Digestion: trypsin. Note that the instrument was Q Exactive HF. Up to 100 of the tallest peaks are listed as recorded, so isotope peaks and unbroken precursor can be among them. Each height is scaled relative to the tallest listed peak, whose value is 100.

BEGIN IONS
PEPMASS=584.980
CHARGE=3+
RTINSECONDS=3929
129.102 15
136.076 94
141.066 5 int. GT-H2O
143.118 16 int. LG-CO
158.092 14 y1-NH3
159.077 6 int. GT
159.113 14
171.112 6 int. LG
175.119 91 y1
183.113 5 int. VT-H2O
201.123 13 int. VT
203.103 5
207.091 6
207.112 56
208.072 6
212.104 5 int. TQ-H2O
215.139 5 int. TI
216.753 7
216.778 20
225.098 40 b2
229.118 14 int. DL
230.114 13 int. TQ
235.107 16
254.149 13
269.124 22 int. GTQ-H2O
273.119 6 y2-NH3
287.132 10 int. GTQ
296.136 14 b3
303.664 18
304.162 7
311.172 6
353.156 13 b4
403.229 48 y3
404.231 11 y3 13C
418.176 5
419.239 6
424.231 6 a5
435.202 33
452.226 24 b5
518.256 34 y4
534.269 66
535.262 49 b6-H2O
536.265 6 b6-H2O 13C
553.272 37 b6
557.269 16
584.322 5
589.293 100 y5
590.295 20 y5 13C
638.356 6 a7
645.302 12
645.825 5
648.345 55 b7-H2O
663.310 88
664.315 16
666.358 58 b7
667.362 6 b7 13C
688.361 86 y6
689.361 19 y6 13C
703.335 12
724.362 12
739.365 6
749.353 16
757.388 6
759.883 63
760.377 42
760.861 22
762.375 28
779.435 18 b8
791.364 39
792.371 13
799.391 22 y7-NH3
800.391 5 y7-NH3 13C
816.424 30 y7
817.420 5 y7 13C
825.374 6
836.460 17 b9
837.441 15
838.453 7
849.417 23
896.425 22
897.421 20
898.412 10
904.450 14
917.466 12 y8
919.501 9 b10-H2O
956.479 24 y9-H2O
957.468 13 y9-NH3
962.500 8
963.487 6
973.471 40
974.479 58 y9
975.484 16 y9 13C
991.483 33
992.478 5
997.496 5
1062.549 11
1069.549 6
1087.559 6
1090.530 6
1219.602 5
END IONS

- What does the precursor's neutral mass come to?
  It comes to 1751.918 Da, via (m/z − 1.00728) × 3.

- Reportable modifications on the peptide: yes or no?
  No reportable modification.

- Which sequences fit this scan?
  SHAGVTILGTQVADLDR
How sure: 99%

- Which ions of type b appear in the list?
  b2, b3, b4, b5, b6, b7, b8 and b9.

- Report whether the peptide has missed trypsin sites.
  It has none.

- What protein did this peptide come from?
  Carbamoyl phosphate synthase large chain (carB, Q8DUP3), residues 647 to 663.

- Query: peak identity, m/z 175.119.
  That's y1 at m/z 175.119, in other words the last residue (R), charge 1+.